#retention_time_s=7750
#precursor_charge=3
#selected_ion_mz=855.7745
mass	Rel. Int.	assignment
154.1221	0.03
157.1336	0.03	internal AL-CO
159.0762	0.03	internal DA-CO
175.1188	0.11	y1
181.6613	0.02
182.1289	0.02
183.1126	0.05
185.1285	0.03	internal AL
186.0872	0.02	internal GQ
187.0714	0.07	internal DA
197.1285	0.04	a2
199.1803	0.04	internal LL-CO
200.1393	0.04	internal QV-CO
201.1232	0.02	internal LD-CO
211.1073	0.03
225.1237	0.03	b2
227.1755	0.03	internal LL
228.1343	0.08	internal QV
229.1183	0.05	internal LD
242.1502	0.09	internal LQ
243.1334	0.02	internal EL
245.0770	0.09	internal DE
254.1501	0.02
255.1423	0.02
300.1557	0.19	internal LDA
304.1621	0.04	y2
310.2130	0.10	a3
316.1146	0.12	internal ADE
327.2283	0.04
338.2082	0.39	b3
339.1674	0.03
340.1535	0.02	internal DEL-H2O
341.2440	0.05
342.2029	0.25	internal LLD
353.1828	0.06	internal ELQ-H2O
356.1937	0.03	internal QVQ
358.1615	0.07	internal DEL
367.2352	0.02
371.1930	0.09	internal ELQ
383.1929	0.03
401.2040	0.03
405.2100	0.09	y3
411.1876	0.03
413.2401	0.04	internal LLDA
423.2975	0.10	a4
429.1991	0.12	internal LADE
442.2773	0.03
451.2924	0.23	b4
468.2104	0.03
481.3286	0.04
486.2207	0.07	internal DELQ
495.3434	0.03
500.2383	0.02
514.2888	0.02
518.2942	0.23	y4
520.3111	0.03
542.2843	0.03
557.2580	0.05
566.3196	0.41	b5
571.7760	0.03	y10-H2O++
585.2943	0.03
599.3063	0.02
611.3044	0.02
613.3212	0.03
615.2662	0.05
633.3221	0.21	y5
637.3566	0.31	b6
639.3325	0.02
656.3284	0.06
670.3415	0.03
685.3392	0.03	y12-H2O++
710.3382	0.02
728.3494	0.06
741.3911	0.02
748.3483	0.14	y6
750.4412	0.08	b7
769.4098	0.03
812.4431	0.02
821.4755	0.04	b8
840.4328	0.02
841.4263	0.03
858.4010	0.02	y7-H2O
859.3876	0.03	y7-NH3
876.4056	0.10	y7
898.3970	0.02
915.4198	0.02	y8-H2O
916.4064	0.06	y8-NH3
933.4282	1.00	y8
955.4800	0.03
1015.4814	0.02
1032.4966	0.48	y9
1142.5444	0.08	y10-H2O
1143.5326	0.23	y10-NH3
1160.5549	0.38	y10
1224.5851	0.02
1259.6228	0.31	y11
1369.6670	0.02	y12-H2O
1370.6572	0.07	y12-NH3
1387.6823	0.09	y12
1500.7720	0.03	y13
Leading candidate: [Gln->pyro-Glu]-QLLLDALADELQVQVGQDDLTER (99%)
Calculated mass: 2564.2970 Da | Matched intensity: 85% | Bonds covered: 20 of 22 | Protein: Trigger factor (tig, P9WG55) | Species: Mycobacterium tuberculosis | Stretches of unproven order: Q1-L2, D9-E10

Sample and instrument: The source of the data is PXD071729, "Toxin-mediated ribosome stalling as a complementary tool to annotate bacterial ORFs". Taxon: Mycobacterium tuberculosis H37Rv. For digestion, trypsin was used. The spectra were recorded on Orbitrap Eclipse.